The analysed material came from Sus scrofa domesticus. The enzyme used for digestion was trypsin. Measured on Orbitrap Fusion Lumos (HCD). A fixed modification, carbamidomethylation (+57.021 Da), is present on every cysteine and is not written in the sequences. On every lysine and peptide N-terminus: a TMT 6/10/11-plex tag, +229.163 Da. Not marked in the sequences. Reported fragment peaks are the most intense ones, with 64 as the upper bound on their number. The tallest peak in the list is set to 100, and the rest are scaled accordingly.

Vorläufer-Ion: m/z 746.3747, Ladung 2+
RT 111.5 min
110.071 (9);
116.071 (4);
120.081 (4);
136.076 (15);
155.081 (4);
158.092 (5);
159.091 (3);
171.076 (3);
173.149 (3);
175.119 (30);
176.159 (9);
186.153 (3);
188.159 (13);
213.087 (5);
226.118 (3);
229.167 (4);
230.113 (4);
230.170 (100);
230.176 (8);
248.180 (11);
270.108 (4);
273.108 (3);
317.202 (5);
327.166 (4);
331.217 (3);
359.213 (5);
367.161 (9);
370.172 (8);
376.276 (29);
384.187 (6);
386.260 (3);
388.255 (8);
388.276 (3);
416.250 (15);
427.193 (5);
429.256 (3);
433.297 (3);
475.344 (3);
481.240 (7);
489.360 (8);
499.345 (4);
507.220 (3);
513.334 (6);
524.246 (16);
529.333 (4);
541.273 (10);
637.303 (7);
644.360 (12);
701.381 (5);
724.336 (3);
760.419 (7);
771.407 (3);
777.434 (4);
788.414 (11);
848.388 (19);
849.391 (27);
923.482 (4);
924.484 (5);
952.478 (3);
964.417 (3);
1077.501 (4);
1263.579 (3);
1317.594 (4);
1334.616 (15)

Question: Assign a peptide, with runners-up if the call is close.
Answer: WIDGSYPGPDR [0.99]

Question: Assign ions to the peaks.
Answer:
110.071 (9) [?];
116.071 (4) [?];
120.081 (4) [?];
136.076 (15) [immonium Y];
155.081 (4) [?];
158.092 (5) [y1-NH3];
159.091 (3) [immonium W];
171.076 (3) [?];
173.149 (3) [?];
175.119 (30) [y1];
176.159 (9) [?];
186.153 (3) [?];
188.159 (13) [?];
213.087 (5) [?];
226.118 (3) [?];
229.167 (4) [?];
230.113 (4) [?];
230.170 (100) [whole tag];
230.176 (8) [?];
248.180 (11) [?];
270.108 (4) [int. GPD];
273.108 (3) [?];
317.202 (5) [?];
327.166 (4) [?];
331.217 (3) [?];
359.213 (5) [?];
367.161 (9) [int. PGPD];
370.172 (8) [y3-NH3];
376.276 (29) [?];
384.187 (6) [?];
386.260 (3) [?];
388.255 (8) [a1];
388.276 (3) [?];
416.250 (15) [b1];
427.193 (5) [y4-NH3];
429.256 (3) [?];
433.297 (3) [?];
475.344 (3) [?];
481.240 (7) [?];
489.360 (8) [?];
499.345 (4) [?];
507.220 (3) [?];
513.334 (6) [?];
524.246 (16) [y5-NH3];
529.333 (4) [b2];
541.273 (10) [y5];
637.303 (7) [?];
644.360 (12) [b3];
701.381 (5) [b4];
724.336 (3) [?];
760.419 (7) [a5];
771.407 (3) [?];
777.434 (4) [?];
788.414 (11) [b5];
848.388 (19) [y8];
849.391 (27) [?];
923.482 (4) [?];
924.484 (5) [?];
952.478 (3) [?];
964.417 (3) [?];
1077.501 (4) [?];
1263.579 (3) [?];
1317.594 (4) [?];
1334.616 (15) [?]

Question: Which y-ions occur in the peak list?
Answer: y1, y5 and y8.

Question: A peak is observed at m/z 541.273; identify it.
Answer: Identity of m/z 541.273: y5 - the last 5 residues (PGPDR), charge 1+.

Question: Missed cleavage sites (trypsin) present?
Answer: None were missed.

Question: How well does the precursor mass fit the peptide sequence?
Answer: Calc. m/z 746.3751, error -0.6 ppm.